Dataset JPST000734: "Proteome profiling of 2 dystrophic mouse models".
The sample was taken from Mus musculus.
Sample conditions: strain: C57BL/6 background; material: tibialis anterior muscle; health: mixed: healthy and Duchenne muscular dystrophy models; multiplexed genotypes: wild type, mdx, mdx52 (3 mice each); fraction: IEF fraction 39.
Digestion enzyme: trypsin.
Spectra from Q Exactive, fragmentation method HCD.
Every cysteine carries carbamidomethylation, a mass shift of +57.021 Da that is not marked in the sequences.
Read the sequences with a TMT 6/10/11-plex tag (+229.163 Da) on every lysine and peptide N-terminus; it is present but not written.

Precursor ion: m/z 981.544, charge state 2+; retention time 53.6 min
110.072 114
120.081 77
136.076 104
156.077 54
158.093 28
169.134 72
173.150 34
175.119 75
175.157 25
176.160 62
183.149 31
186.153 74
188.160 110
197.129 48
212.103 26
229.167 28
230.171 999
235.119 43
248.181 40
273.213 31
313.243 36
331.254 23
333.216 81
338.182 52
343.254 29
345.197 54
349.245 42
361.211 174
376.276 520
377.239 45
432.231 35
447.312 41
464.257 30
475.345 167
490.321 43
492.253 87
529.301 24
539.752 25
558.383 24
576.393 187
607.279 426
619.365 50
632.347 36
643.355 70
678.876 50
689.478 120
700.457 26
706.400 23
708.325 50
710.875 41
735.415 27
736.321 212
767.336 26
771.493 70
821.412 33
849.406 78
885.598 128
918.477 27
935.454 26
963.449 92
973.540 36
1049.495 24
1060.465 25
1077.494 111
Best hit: MMDEINNPVLTVK [99%]
Modified residues: only the fixed ones | Elemental formula: C80[13C]8H150N18[15N]2O25S2 | Monoisotopic mass: 1961.0732 Da | Share of listed intensity explained: 67% | Bonds covered: 11 of 12 | Neutral mass: 1961.073 Da | Specificity: one end was not made by the enzyme | Order not shown by the fragments: P8-V9
Peak annotations: 230.171 -> cleaved tag, 376.276 -> y(1)+, 607.279 -> b(3)+, 736.321 -> b(4)+, 576.393 -> y(3)+, 361.211 -> b(1)+, 475.345 -> y(2)+, 885.598 -> y(6)+, 689.478 -> y(4)+, 1077.494 -> b(7)+, 963.449 -> b(6)+, 492.253 -> b(2)+, 333.216 -> a(1)+, 849.406 -> b(5)+, 169.134 -> int PV-CO, 708.325 -> a(4)+, 197.129 -> int PV, 821.412 -> a(5)+, 464.257 -> a(2)+, 935.454 -> a(6)+, 212.103 -> int NP, 1060.465 -> b(7)-NH3+, 558.383 -> y(3)-H2O+, 1049.495 -> a(7)+